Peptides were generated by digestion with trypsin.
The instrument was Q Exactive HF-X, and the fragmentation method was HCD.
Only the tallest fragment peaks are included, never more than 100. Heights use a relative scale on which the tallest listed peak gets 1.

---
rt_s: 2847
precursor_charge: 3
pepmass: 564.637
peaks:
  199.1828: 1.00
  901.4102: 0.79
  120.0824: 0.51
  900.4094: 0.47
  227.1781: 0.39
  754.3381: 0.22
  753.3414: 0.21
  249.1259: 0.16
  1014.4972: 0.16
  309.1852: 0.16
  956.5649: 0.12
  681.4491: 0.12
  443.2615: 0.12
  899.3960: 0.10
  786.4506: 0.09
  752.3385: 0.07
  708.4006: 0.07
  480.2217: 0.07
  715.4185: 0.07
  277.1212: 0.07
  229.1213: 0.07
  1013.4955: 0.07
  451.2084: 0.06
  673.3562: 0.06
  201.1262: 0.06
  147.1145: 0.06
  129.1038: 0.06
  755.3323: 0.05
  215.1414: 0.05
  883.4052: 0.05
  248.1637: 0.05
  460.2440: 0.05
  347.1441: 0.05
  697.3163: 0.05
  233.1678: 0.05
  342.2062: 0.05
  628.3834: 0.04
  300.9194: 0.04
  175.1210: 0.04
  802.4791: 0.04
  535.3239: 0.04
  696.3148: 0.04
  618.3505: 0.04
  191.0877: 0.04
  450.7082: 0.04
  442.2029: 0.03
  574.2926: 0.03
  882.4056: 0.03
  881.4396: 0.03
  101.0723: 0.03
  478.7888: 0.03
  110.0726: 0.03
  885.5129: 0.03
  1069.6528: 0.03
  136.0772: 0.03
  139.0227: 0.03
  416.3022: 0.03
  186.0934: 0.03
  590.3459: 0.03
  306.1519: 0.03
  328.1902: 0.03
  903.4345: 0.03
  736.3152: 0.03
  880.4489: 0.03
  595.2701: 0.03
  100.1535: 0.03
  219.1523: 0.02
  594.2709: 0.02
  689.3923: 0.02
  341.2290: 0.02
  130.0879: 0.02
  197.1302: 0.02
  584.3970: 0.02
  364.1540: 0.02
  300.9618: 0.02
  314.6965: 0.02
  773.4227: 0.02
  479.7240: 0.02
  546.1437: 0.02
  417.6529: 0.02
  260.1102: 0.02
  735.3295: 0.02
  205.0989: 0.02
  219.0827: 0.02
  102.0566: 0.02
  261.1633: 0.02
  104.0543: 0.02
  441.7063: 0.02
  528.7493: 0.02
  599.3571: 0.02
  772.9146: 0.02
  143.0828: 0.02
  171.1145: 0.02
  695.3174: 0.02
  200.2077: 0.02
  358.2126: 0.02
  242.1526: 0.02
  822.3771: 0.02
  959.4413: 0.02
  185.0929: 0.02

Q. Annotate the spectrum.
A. 175.1210 y1+ +R, 416.3022 y3+ +KI, 628.3834 y5+ +PD, 314.6965 y5++, 715.4185 y6+ +S, 358.2126 y6++, 786.4506 y7+ +A, 956.5649 y9+ +GL, 478.7888 y9++, 1069.6528 y10+ +I, 535.3239 y10++, 599.3571 y11++ +Q, 708.4006 y13++ +SM, 772.9146 y14++ +E, 277.1212 b2+ +FE, 364.1540 b3+ +S, 590.3459 y11-H2O++, 249.1259 a2+, 101.0723 immonium Q, 102.0566 immonium E, 104.0543 immonium M, 120.0824 immonium F, 773.4227 y14++ iso1

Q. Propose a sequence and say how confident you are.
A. FESMQIGLASPDKIR (99%)

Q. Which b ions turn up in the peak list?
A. b2 and b3.